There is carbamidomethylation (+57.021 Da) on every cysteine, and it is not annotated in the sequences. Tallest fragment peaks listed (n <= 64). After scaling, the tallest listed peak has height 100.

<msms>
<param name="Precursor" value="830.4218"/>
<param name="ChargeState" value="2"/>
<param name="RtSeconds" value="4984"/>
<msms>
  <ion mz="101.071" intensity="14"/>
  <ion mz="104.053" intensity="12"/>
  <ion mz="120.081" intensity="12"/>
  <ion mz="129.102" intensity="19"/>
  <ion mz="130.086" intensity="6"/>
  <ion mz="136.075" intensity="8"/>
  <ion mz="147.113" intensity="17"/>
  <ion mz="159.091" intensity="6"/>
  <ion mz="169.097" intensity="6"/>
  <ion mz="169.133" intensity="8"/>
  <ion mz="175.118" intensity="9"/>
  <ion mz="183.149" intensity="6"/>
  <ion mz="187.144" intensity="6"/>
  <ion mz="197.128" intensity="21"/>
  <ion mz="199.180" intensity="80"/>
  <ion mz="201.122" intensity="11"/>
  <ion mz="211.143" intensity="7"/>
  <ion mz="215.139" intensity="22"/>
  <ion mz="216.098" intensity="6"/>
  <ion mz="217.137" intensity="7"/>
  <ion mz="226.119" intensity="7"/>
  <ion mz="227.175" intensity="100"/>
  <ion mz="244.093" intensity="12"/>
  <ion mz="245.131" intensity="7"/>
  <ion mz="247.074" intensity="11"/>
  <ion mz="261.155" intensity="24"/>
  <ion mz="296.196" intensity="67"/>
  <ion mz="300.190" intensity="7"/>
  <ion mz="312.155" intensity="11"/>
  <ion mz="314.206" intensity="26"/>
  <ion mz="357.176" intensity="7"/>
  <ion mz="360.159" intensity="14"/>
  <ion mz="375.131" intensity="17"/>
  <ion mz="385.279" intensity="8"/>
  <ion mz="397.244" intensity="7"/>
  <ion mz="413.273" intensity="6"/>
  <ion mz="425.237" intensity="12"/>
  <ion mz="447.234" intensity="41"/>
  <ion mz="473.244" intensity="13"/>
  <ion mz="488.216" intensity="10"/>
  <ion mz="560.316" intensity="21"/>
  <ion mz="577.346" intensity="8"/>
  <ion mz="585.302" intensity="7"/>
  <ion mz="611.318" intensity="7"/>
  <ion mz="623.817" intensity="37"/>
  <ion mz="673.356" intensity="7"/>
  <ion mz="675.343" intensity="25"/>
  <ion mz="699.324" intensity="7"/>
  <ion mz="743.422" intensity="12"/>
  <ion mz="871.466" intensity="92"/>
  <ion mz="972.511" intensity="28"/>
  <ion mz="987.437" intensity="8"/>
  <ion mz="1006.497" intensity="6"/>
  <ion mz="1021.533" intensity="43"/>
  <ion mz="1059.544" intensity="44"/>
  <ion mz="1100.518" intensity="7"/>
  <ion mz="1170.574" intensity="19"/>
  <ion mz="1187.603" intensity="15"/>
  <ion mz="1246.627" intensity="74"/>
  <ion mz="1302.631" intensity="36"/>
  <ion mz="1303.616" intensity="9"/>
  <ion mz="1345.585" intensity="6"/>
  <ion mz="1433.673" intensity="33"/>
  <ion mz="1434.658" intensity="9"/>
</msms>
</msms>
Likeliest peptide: ILMDQSTPVDIWNK (confident)
Modifications: none
Elemental formula: C74H118N18O23S
Precursor mass error: -2.9 ppm
Matched intensity: 64%
Backbone bonds with an ion: 11 of 13
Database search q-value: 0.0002
Residues the ladder does not order: P8-V9
Labelled peaks: b2 227.175, y7 871.466, a2 199.180, y9 1059.544, y3 447.234, y11 1302.631, y12 1433.673, y8 972.511, y5 675.343, y2 261.155, y4 560.316, internal-PV 197.128, y1-H2O 129.102, y10-NH3 1170.574, y1 147.113, internal-MDQ 375.131, y10 1187.603, immonium Q 101.071, internal-LMD 360.159, b4 473.244, internal-DQ 244.093, internal-PVDI 425.237, immonium M 104.053, internal-PVD 312.155, internal-MD 247.074, internal-LMDQ 488.216, internal-PV-CO 169.133, internal-LM-CO 217.137, b10 1100.518, internal-LM 245.131, internal-PVDIW 611.318, y10-H2O(2+) 585.302, internal-QS 216.098, immonium W 159.091, y1-NH3 130.086

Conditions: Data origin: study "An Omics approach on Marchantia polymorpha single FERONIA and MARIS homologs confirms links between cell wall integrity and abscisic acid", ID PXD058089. Organism(s): Marchantia polymorpha. Conditions of this sample: run type: fraction series; material: thallus with rhizoids; pooled conditions: Tak-1, Tak-2, Mpfer-1, Mpmri-1; extract: strong cation exchange fractionation; fraction: SCX fraction 6. Protein cleavage by trypsin. For these measurements the instrument was Q Exactive Plus and fragmentation was done by HCD.